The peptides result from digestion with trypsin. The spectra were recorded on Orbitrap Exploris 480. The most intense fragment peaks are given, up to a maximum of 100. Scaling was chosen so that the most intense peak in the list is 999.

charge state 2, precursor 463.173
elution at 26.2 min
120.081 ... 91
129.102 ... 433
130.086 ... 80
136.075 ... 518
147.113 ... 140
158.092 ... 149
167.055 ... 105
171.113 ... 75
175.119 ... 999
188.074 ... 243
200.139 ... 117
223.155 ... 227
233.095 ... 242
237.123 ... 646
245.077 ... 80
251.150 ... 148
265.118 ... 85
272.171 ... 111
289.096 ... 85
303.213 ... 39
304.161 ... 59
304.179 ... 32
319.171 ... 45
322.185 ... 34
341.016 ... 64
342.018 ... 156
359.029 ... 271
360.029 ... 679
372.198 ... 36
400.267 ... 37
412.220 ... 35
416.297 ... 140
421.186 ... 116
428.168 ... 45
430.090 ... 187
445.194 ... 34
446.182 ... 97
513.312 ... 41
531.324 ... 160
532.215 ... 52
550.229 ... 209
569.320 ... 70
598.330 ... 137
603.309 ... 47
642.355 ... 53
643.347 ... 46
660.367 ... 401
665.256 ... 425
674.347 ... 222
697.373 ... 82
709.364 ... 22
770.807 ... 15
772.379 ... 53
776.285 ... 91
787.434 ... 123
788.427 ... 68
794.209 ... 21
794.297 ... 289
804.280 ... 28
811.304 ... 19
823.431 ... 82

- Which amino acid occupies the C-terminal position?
  Arginine, i.e. R.

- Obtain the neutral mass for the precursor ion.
  Using (m/z − 1.00728) × 2, the mass is 924.331 Da.

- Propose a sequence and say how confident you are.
  MEDEMDR [confident, 98%]

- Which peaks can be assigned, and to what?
  y1+ (175.119), y5+ (665.256), y6+ (794.297), a2+ (233.095), y4+ (550.229), y1-NH3+ (158.092), y3+ (421.186), y6-H2O+ (776.285), y4-H2O+ (532.215)
Another precursor seems to contribute: TYEDLKR, charge 2, m/z 462.74; its peaks: b2+ (265.118), y2+ (303.213), y3+ (416.297), y4+ (531.324), y5+ (660.367), y6+ (823.431)